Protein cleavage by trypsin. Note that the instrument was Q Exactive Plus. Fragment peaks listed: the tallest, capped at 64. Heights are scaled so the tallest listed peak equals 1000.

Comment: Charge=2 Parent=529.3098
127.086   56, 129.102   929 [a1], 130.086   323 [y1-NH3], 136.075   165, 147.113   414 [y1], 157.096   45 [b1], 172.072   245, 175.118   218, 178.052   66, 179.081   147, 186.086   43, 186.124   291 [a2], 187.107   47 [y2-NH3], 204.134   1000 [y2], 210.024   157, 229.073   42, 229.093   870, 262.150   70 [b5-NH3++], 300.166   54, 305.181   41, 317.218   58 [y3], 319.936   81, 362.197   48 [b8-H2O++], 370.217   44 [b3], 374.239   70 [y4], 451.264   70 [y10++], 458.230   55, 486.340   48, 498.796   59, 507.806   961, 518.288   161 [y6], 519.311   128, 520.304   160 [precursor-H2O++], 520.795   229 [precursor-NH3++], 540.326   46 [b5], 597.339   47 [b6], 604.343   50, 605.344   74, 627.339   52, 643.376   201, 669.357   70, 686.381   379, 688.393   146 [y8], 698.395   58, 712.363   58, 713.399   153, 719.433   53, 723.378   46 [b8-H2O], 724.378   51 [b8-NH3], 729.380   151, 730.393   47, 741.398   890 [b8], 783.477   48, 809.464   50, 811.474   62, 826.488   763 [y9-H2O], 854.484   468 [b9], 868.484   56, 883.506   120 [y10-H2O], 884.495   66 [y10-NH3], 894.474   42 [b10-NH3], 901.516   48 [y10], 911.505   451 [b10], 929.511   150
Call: [Carbamyl]-LGRGIGSGLGK
Posterior probability: 90%
Next best: none in contention
Intensity explained: 58%; Backbone bonds with an ion: 8 of 10; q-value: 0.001; Precursor neutral mass: 1056.605 Da; Order taken from the database: G2-R3, G4-I5